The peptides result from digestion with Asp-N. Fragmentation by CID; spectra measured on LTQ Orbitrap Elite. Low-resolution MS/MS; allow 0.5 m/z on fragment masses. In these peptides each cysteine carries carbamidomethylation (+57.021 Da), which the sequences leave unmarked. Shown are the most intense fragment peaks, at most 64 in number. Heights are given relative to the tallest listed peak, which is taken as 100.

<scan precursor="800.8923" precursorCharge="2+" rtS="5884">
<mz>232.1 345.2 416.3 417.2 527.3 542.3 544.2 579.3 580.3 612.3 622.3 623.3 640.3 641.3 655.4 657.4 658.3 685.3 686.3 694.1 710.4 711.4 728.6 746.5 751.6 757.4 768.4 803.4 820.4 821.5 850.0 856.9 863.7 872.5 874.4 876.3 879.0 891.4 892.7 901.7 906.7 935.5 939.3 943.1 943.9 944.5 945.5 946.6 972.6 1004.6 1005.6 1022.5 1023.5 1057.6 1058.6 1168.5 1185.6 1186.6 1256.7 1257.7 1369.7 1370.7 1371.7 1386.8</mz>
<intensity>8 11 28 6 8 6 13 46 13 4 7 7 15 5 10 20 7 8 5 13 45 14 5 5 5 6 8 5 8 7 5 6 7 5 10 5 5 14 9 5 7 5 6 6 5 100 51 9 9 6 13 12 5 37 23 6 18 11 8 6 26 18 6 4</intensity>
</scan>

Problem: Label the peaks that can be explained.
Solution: 232.1 is y_2; 345.2 is y_3; 416.3 is y_4 or b_4; 527.3 is b_5-NH3; 544.2 is b_5; 579.3 is y_5; 580.3 is y_5 M+1; 640.3 is b_6-NH3; 641.3 is b_6-NH3 M+1; 657.4 is b_6; 658.3 is b_6 M+1; 694.1 is y_12(2+); 710.4 is y_6; 711.4 is y_6 M+1; 803.4 is b_7-NH3; 820.4 is b_7; 874.4 is b_8-NH3; 891.4 is b_8; 944.5 is y_8; 945.5 is y_8 M+1; 1022.5 is b_9; 1023.5 is b_9 M+1; 1057.6 is y_9; 1058.6 is y_9 M+1; 1185.6 is y_10 or b_10; 1256.7 is b_11; 1257.7 is b_11 M+1; 1369.7 is b_12; 1370.7 is b_12 M+1; 1386.8 is y_12

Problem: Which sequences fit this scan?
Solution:
1. DVSNQLYAMYAIGR	99%